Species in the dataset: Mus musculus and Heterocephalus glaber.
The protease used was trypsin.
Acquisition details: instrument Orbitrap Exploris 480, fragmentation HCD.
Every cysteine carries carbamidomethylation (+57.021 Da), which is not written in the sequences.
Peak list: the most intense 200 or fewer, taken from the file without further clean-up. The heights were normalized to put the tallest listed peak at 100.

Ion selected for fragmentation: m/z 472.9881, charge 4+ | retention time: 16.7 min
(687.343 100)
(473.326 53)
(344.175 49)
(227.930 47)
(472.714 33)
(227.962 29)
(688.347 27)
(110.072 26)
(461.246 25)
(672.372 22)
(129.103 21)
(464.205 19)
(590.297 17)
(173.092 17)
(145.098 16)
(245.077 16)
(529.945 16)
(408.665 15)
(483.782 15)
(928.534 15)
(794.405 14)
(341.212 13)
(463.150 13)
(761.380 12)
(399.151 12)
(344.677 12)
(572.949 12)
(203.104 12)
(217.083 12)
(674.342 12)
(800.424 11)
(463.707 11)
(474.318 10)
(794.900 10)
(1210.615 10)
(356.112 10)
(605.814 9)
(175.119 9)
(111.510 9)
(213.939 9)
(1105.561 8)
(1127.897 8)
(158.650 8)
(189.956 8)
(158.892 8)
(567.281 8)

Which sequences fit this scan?
ATEDEASEKKIPEATNR (almost certain, 99%)

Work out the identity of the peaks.
145.10 [a2+] | 173.09 [b2+] | 175.12 [y1+] | 217.08 [SE internal] | 245.08 [ED internal] | 344.18 [y6++] | 344.68 [y6++ 13C] | 399.15 [b4-H2O+] | 461.25 [y4+] | 529.95 [y14+++] | 572.95 [y15+++] | 590.30 [y5+] | 672.37 [y12++] | 687.34 [y6+] | 688.35 [y6+ 13C] | 794.41 [y14++] | 794.90 [y14++ 13C] | 800.42 [y7+] | 928.53 [y8+]

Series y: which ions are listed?
y1, y4, y5, y6, y7, y8, y12, y14 and y15.